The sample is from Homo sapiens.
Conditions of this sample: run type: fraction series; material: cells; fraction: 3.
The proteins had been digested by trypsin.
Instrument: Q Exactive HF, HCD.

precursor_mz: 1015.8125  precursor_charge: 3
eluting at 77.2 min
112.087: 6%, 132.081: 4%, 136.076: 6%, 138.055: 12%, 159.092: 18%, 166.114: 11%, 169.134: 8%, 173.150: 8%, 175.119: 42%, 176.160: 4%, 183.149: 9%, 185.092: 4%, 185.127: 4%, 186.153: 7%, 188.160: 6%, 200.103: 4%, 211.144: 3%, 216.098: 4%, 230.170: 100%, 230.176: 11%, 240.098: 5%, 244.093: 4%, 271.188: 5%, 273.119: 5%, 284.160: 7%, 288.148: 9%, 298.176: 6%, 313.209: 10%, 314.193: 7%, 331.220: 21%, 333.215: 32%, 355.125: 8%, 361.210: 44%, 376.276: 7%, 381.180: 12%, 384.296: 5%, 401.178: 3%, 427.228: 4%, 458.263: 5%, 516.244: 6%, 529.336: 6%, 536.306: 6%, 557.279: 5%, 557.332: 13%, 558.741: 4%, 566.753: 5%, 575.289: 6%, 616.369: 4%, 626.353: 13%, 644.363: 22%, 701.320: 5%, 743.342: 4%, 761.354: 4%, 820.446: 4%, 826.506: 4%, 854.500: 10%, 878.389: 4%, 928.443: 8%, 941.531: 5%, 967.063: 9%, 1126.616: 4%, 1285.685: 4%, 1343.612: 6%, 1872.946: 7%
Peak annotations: y1+ (175.119) | y2+ (331.220) | y2++ (166.114) | y4+ (575.289) | y4++ (288.148) | y6+ (761.354) | y6++ (381.180) | y9++ (566.753) | b1+ (361.210) | b2+ (458.263) | b3+ (557.332) | b4+ (644.363) | b6+ (854.500) | b7+ (941.531) | b9+ (1126.616) | y2-H2O+ (313.209) | y2-NH3+ (314.193) | y4-H2O+ (557.279) | y6-H2O+ (743.342) | b4-H2O+ (626.353) | a1+ (333.215) | a3+ (529.336) | a4+ (616.369) | a6+ (826.506) | int(PI-CO) (183.149) | int(SP) (185.092) | int(AQ) (200.103) | int(PI) (211.144) | int(SQ) (216.098) | int(DQ) (244.093) | int(SQG) (273.119) | int(PVS) (284.160) | int(SPI) (298.176) | int(EDR) (401.178) | Imm-R-NH3 (112.087) | Imm-W (159.092) | cleaved tag (230.170)
Leading candidate: [TMT6plex]-MPVSPISQGASWAQEDQQDADEDRR, probability 0.99
Elemental formula: C123[13C]4H198N37[15N]O47S | Theoretical neutral mass: 3044.4097 Da | Mass error: +2.0 ppm | Bond coverage: 12 of 24 | From protein: Mixed lineage kinase domain-like protein (MLKL, Q8NB16) | Species: Homo sapiens | Measured neutral mass: 3044.416 Da